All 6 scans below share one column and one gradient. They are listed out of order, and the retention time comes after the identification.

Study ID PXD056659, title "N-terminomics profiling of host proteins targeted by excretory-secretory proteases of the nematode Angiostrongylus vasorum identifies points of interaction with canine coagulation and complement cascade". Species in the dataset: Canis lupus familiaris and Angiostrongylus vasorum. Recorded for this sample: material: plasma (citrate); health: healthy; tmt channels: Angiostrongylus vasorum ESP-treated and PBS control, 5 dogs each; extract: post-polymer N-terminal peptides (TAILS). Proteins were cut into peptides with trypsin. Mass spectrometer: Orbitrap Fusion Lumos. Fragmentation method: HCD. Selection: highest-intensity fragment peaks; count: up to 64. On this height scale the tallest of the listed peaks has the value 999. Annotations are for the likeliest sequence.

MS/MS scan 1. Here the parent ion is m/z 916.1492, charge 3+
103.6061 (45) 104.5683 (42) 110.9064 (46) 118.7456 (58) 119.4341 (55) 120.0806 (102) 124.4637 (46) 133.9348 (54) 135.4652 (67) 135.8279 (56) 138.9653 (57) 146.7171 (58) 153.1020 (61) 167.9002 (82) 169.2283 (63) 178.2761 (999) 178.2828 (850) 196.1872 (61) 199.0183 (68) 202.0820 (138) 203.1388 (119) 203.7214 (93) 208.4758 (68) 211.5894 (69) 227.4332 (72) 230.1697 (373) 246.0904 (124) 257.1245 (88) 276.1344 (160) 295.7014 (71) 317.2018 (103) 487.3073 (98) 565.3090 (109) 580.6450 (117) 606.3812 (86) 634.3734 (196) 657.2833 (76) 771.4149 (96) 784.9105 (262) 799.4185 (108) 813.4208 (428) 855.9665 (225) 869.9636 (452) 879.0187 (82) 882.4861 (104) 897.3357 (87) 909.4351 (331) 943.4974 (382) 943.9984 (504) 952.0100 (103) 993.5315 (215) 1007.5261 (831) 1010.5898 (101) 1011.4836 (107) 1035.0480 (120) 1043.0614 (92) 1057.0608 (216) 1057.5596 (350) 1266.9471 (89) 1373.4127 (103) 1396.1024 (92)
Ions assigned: y2 at 203.1388, b1 at 317.2018, b3 at 487.3073, b4 at 634.3734, b6 at 909.4351, b10(2+) at 784.9105, b11(2+) at 813.4208, b12(2+) at 869.9636, b13(2+) at 943.4974, b14(2+) at 1007.5261, b15(2+) at 1057.0608, a4 at 606.3812, int SGG at 202.0820, int GGM at 246.0904, immonium F at 120.0806, whole tag at 230.1697, b13(2+)+i at 943.9984, b15(2+)+i at 1057.5596
Leading candidate: (tmt)-SLGFC(cam)DTNSK(tmt)GIFQVVSGGMAL - 99%
Retention time: 123.3 min

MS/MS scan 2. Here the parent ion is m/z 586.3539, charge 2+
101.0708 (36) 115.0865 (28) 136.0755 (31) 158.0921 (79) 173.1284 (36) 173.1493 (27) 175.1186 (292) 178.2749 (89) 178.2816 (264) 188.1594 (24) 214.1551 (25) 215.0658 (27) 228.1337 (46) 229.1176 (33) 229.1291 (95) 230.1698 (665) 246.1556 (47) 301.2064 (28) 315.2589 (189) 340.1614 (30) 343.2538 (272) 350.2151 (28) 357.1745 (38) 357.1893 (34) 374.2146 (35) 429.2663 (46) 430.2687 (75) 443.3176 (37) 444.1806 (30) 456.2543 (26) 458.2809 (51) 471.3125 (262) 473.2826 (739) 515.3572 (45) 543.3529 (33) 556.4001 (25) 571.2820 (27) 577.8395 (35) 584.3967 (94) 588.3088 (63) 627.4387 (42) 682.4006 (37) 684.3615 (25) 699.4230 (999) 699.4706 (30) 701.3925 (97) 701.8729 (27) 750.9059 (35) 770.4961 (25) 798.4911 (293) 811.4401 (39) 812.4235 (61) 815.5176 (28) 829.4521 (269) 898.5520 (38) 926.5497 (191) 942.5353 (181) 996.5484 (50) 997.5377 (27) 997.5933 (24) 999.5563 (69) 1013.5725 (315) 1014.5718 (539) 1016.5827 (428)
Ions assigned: y1 at 175.1186, y2 at 246.1556, y3 at 374.2146, y4 at 473.2826, y5 at 588.3088, y6 at 701.3925, y7 at 829.4521, b1 at 343.2538, b2 at 471.3125, b3 at 584.3967, b4 at 699.4230, b5 at 798.4911, b6 at 926.5497, b7 at 997.5933, y1-NH3 at 158.0921, y2-NH3 at 229.1291, y3-NH3 at 357.1893, y4-NH3 at 456.2543, y5-NH3 at 571.2820, y6-NH3 at 684.3615, y7-H2O at 811.4401, y7-NH3 at 812.4235, b4-NH3 at 682.4006, a1 at 315.2589, a2 at 443.3176, a3 at 556.4001, a5 at 770.4961, a6 at 898.5520, prec-NH3(2+) at 577.8395, int VQ at 228.1337, int LD at 229.1176, int QLD at 357.1745, immonium Q at 101.0708, whole tag at 230.1698
Leading candidate: (tmt)-IQLDVQAR - 99%
Retention time: 64.9 min

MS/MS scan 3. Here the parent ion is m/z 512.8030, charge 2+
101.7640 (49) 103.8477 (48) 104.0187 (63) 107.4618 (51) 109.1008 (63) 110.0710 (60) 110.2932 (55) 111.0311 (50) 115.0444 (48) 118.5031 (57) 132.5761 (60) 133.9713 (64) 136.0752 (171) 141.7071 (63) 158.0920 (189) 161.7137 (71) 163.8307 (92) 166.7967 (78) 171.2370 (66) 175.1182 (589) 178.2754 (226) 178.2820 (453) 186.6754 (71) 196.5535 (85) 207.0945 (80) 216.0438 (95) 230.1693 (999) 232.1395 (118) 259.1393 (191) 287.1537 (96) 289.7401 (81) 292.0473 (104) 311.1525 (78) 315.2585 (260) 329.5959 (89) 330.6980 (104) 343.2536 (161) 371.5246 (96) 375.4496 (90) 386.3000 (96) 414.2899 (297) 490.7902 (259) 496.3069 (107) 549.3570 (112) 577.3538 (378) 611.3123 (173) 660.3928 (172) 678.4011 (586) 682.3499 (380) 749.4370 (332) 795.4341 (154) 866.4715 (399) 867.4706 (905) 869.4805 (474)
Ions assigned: y1 at 175.1182, y5 at 611.3123, y6 at 682.3499, b1 at 343.2536, b2 at 414.2899, b3 at 577.3538, b4 at 678.4011, b5 at 749.4370, y1-NH3 at 158.0920, y2-NH3 at 259.1393, b4-H2O at 660.3928, a1 at 315.2585, a3 at 549.3570, immonium Y at 136.0752, whole tag at 230.1693
Leading candidate: (tmt)-LAYTATR - 99%
Retention time: 47.5 min

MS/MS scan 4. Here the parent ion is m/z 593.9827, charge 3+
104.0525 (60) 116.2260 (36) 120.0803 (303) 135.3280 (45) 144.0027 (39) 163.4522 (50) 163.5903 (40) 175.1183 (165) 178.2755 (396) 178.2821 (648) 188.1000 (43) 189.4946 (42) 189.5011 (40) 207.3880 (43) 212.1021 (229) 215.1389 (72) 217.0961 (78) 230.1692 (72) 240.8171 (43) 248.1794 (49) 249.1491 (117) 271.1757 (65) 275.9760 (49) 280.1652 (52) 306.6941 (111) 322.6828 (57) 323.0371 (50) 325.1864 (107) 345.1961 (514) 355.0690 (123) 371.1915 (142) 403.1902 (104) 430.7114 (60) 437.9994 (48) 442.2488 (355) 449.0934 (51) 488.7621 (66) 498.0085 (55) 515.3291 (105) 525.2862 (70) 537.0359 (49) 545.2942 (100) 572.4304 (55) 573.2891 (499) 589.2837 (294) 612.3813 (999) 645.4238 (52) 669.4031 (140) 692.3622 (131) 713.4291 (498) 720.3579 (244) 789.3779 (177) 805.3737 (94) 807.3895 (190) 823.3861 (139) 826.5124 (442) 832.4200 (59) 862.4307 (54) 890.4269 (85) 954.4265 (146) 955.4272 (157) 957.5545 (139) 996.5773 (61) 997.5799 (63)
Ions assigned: y1 at 175.1183, y4 at 515.3291, y5 at 612.3813, y5(2+) at 306.6941, y6 at 713.4291, y7 at 826.5124, b1 at 345.1961, b2 at 442.2488, b3 at 573.2891, b4 at 720.3579, b5 at 807.3895, b6 at 954.4265, y2-NH3 at 271.1757, y9-CH4SO at 996.5773, b5-H2O at 789.3779, b6-CH4SO at 890.4269, a3 at 545.2942, a4 at 692.3622, int PN at 212.1021, int IT at 215.1389, int PNI at 325.1864, immonium M at 104.0525, immonium F at 120.0803, whole tag at 230.1692, b6+i at 955.4272, y9-CH4SO+i at 997.5799
Leading candidate: (tmt)-DPMFSM(ox)ITPNILR - 95%
Retention time: 111.4 min

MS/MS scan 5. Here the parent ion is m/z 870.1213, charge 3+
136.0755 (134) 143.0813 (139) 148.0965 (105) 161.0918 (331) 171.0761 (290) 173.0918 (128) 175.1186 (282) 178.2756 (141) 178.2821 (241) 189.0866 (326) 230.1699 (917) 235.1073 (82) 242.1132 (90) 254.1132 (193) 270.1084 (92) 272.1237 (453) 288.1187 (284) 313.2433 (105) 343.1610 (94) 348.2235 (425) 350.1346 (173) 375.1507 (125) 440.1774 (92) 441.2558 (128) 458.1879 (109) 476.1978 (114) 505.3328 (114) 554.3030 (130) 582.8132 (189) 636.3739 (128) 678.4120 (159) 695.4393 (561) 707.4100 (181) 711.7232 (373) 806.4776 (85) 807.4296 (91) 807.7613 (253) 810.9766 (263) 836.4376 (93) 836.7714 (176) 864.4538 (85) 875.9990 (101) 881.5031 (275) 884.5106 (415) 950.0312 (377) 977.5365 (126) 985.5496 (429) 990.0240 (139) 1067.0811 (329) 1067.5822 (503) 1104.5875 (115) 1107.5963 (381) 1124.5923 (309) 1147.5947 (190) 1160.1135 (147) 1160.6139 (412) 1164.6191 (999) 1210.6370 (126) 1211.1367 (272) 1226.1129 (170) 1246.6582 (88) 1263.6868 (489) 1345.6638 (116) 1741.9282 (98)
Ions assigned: y1 at 175.1186, y3 at 695.4393, y3(2+) at 348.2235, y5 at 881.5031, y5(2+) at 441.2558, y7 at 1107.5963, y7(2+) at 554.3030, y8 at 1164.6191, y8(2+) at 582.8132, y9 at 1263.6868, y10(2+) at 810.9766, y11(2+) at 884.5106, y12(2+) at 950.0312, y13(2+) at 985.5496, y14(2+) at 1067.0811, y15(2+) at 1124.5923, y16(2+) at 1160.1135, y17(2+) at 1210.6370, y17(3+) at 807.4296, y18(3+) at 836.4376, b2 at 189.0866, b5 at 476.1978, b10 at 1345.6638, y3-NH3 at 678.4120, y8-NH3 at 1147.5947, y9-NH3 at 1246.6582, y11-NH3(2+) at 875.9990, b2-H2O at 171.0761, b3-H2O at 272.1237, b4-H2O at 343.1610, b5-H2O at 458.1879, a2 at 161.0918, int TA at 173.0918, int YA at 235.1073, int TAD-H2O at 270.1084, int TAD at 288.1187, int ADY at 350.1346, int STAD at 375.1507, int FK(tmt) at 505.3328, int MFK(tmt) at 636.3739, int AMFK(tmt) at 707.4100, immonium Y at 136.0755, whole tag at 230.1699, y17(3+)+i at 807.7613, y18(3+)+i at 836.7714, y14(2+)+i at 1067.5822, y17(2+)+i at 1211.1367
Leading candidate: TSTADYAMFK(tmt)VGPEADK(tmt)YR - 99%
Retention time: 73.3 min

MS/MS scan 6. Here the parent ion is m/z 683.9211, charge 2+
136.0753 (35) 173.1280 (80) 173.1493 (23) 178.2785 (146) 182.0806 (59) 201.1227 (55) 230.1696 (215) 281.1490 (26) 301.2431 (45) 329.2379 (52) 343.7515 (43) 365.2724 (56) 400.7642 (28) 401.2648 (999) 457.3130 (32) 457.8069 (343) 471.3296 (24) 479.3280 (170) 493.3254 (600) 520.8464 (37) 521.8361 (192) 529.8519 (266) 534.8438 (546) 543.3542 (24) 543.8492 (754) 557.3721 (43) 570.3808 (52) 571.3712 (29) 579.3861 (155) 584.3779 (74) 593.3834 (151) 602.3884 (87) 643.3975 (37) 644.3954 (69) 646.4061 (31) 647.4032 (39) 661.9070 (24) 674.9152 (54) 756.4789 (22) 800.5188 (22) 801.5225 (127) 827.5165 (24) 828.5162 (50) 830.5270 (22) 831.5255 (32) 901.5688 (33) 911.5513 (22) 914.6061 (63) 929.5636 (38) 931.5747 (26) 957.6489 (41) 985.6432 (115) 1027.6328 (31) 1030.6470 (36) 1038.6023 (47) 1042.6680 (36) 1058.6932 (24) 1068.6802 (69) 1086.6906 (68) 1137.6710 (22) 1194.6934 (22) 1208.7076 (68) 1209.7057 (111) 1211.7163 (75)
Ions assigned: y1 at 182.0806, y2 at 281.1490, y7 at 1038.6023, b1 at 329.2379, b3 at 801.5225, b4 at 914.6061, b4(2+) at 457.8069, b5 at 985.6432, b5(2+) at 493.3254, b6 at 1086.6906, b6(2+) at 543.8492, b7(2+) at 593.3834, b6-H2O at 1068.6802, b6-H2O(2+) at 534.8438, b7-H2O(2+) at 584.3779, a1 at 301.2431, a5 at 957.6489, a6 at 1058.6932, prec-H2O(2+) at 674.9152, int TV-CO at 173.1280, int TV at 201.1227, immonium Y at 136.0753, whole tag at 230.1696
Leading candidate: (tmt)-VK(tmt)DLATVY - 98%
Retention time: 77.5 min